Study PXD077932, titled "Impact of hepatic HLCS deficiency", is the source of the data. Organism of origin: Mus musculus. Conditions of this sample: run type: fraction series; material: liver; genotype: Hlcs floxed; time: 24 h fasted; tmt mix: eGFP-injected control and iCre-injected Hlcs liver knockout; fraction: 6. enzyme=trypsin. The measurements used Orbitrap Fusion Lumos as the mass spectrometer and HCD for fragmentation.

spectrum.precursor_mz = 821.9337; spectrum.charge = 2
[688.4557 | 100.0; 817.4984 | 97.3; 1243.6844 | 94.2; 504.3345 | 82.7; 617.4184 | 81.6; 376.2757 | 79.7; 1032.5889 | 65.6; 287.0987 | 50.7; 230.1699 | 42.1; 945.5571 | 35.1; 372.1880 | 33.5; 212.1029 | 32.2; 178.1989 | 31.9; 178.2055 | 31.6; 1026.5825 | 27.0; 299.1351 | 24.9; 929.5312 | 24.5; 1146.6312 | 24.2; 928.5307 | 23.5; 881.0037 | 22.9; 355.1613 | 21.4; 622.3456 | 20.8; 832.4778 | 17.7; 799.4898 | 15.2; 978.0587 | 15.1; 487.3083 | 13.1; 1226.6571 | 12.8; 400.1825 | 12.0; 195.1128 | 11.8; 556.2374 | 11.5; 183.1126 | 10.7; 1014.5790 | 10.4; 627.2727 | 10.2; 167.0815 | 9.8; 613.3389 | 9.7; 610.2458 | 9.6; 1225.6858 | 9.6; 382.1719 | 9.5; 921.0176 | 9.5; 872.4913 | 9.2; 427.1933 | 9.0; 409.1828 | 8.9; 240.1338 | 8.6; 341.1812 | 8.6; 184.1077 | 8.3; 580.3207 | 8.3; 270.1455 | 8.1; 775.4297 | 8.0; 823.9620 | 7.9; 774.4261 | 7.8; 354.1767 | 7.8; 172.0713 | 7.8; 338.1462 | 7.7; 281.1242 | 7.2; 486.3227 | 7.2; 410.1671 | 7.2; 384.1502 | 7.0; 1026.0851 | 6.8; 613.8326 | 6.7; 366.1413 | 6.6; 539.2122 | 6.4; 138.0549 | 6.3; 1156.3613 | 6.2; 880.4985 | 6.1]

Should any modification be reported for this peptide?
Yes, it is modified: a TMT 6/10/11-plex tag on K14.

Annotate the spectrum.
b3 (172.07), PN-28 internal (184.11), PN internal (212.10), whole tag (230.17), PNS-18 internal (281.12), b4 (287.10), PNS internal (299.14), a5 (372.19), y1 (376.28), b5-18 (382.17), b5 (400.18), PNSQ internal (427.19), y2-18 (486.32), y2-17 (487.31), y2 (504.33), PNSQE internal (556.24), y9-18^2 (613.34), y9-17^2 (613.83), y3 (617.42), y9^2 (622.35), PNSQEA internal (627.27), y4 (688.46), y5-18 (799.49), y5 (817.50), y6-17 (928.53), y6-17 M+1 (929.53), y6 (945.56), y7-18 (1014.58), y7 (1032.59), y8 (1146.63), y9-17 (1226.66), y9 (1243.68)

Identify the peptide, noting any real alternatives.
GGGDLPNSQEALQK[+229.1629] (99%)

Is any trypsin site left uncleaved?
The peptide contains none.